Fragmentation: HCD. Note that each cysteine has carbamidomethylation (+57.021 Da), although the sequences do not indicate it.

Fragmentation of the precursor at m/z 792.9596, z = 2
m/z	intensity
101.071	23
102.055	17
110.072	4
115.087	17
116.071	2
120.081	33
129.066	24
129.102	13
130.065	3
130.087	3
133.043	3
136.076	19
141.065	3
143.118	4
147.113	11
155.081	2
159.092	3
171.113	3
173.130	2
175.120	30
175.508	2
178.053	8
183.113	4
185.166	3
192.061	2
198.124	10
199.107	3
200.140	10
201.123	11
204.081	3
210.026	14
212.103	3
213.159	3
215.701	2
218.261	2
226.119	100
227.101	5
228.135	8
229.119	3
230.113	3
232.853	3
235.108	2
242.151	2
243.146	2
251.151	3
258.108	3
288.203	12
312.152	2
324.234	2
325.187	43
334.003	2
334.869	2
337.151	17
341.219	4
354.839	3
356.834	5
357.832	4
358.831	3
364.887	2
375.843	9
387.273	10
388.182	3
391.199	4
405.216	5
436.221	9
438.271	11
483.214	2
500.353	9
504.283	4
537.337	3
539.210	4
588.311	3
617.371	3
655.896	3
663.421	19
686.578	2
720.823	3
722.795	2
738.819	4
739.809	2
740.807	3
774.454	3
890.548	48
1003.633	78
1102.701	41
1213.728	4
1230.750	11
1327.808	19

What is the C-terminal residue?
R = arginine.

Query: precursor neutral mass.
M = (m/z − 1.00728) × 2 = 1583.905 Da.

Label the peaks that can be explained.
{"y1 +R": 175.120, "y2 +L": 288.203, "y3 +V": 387.273, "y4 +L": 500.353, "y5 +Y": 663.421, "y7 +VQ": 890.548, "y8 +L": 1003.633, "y9 +V": 1102.701, "y10 +Q": 1230.750, "y11 +P": 1327.808, "b2 +GA": 129.066, "b3 +E": 258.108, "y6-NH3": 774.454, "y10-NH3": 1213.728, "y11-NH3++": 655.896, "b4-H2O": 337.151, "a2": 101.071, "a3": 230.113, "internal VL-CO": 185.166, "internal PQ-CO": 198.124, "internal EP-CO": 199.107, "internal QV-CO": 200.140, "internal VL": 213.159, "internal PQ": 226.119, "internal EP": 227.101, "internal QV": 228.135, "internal PQV": 325.187, "internal QVL": 341.219, "internal VQY": 391.199, "internal QYL": 405.216, "internal PQVL": 438.271, "internal LVQY": 504.283, "internal PQVLV": 537.337, "E immonium": 102.055, "Y immonium": 136.076}

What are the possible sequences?
GAEPQVLVQYLVLR
ID confidence: firm, 99%

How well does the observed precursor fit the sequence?
Referenced to the computed m/z of 792.9590, the error is +0.7 ppm.

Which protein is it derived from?
Putative peptidyl-tRNA hydrolase PTRHD1 (PTRHD1, Q6GMV3), residues 19 to 32.